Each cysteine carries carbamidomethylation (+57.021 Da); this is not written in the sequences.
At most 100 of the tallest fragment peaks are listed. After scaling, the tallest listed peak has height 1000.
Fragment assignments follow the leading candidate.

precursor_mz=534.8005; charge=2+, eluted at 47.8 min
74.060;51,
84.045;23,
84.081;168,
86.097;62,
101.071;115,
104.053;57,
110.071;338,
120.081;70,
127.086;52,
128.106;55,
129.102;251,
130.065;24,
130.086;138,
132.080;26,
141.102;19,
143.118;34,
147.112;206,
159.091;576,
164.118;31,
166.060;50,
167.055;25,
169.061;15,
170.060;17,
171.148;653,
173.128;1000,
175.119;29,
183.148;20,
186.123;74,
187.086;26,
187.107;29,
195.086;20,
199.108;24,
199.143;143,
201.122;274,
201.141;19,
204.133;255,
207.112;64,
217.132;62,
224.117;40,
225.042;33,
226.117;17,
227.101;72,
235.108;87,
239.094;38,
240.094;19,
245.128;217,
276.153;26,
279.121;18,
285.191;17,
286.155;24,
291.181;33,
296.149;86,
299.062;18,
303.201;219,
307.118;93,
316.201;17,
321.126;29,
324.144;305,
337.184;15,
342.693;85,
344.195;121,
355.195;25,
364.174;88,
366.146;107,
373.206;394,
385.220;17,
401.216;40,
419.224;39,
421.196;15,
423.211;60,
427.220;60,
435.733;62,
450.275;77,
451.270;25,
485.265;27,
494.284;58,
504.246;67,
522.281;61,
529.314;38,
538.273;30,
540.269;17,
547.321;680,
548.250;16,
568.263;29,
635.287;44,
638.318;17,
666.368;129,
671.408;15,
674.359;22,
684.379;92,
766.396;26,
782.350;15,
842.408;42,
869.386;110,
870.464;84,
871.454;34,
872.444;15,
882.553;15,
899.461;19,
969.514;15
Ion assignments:
147.112  y1 +K
204.133  y2 +G
303.201  y3 +V
547.321  y5 +PF
684.379  y6 +H
342.693  y6++
870.464  y7 +W
435.733  y7++
485.265  y8++ +V
199.143  b2 +VV
385.220  b3 +W
522.281  b4 +H
766.396  b6 +PF
129.102  y1-H2O
130.086  y1-NH3
186.123  y2-H2O
187.107  y2-NH3
285.191  y3-H2O
427.220  y7-NH3++
171.148  a2
494.284  a4
217.132  internal-PF-CO
245.128  internal-PF
286.155  internal-VW
296.149  internal-WH-CO
324.144  internal-WH
344.195  internal-PFV
401.216  internal-PFVG
421.196  internal-WHP
423.211  internal-VWH
568.263  internal-WHPF
84.081  imm(K-NH3)
110.071  imm(H)
120.081  imm(F)
159.091  imm(W)
First choice: VVWHPFVGK
Conf.: confident
Other contenders: none found
Formula: C54H77N13O10
Calculated monoisotopic mass: 1067.5916 Da
Matched intensity: 57%
Bonds covered: 7 of 8
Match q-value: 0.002
Taxon: Nitrospira moscoviensis
Neutral mass: 1067.586 Da
Cleavage: one end was not made by the enzyme
Order not shown by the fragments: P5-F6

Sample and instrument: The sample material stems from Nitrospira moscoviensis. The sample: run type: fraction series; strain: M-1; genome: NZ_CP011801.1; material: cells; medium: NOB mineral salts medium with nitrite; setting: membrane bioreactor, steady state; extract: soluble protein fraction, high pH reversed-phase fractionated; fraction: high pH fraction 8. Protein cleavage by trypsin. These spectra were measured on Q Exactive.